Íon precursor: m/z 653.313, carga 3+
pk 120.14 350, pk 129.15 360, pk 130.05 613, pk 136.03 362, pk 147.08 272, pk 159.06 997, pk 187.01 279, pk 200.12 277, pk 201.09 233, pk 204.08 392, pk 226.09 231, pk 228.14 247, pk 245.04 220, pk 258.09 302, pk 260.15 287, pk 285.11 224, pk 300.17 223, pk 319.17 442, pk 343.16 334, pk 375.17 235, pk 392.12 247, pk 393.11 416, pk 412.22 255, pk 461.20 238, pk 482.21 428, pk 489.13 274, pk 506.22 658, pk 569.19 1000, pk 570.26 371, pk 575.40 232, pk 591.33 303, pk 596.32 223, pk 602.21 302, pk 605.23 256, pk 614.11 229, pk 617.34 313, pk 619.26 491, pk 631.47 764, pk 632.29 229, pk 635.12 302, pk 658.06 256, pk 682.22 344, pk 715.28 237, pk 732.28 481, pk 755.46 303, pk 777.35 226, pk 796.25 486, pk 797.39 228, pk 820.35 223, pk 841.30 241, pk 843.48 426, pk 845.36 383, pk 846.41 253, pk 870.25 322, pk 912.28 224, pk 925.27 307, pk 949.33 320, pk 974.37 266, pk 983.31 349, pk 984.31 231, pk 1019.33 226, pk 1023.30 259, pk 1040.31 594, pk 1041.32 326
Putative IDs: {"INDYLLWDENLSYDGK": "99%"}
Calculated mass: 1956.9105 Da
Intensity explained: 49%
Backbone bonds with an ion: 14 of 15
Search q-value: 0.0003
Protein match: Elongation factor 1-gamma (A0A913WZY6)
Protein positions: 397-412
Species: Exaiptasia diaphana
Precursor neutral mass: 1956.917 Da
Assigned peaks:
569.19,y5
159.06,imm. W
506.22,b4
1040.31,y9
619.26,b5
796.25,y7
732.28,b6
319.17,y3
482.21,y4
204.08,y2
570.26,y5 isotope
136.03,imm. Y
682.22,y6
343.16,b3
1041.32,y9 isotope
925.27,y8
602.21,b5-NH3
187.01,y2-NH3
200.12,a2
489.13,b4-NH3
147.08,y1
228.14,b2
715.28,b6-NH3
614.11,y10++
797.39,y7 isotope
285.11,y5++
820.35,b13++

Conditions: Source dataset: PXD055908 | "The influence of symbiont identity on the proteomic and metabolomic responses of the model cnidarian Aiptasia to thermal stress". Species: Exaiptasia diaphana. Host fraction separated from symbionts by centrifugation, freeze-dried; proteins from metabolite-extraction pellet by filter-aided prep (SDC, reduction, alkylation, trypsin), C18 desalting; nanoLC C18 gradient, Orbitrap Fusion Lumos DDA top-20 HCD, ion-trap MS2. Conditions of this sample: material: host tissue fraction (symbionts removed). For digestion, trypsin was used. Instrument: Orbitrap Fusion Lumos, HCD. Fragment m/z values are accurate only to about 0.5.